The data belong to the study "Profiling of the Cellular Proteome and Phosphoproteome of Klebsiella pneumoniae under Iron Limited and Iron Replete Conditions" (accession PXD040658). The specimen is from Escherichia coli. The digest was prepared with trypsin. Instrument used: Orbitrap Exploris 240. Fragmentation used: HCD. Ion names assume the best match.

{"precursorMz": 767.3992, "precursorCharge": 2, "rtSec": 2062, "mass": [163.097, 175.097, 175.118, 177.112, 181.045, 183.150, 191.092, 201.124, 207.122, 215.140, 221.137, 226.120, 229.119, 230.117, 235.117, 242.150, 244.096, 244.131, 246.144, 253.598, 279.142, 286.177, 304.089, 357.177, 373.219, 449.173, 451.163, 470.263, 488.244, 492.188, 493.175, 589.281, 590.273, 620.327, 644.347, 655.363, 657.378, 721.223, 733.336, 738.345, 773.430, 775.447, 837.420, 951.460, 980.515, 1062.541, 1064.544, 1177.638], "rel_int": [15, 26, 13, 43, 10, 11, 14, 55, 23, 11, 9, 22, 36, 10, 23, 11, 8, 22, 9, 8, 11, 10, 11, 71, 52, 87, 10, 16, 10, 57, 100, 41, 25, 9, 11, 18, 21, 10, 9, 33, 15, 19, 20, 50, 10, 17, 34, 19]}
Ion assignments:
b3 357.177
a2 201.124
y3 373.219
y8 951.460
b2 229.119
y9 1064.544
y6 738.345
y7 837.420
y10 1177.638
b4 470.263
y1 175.118
y11-H2O^2 644.347
y4 488.244
Leading candidate: DIQLLNVSYDPTR [0.99]
Molecular formula: C67H108N18O23; Calculated mass: 1532.7835 Da; Precursor error: +0.2 ppm; Share of listed intensity explained: 36%; Stretches of unproven order: D1-I2, S8-Y9, P11-T12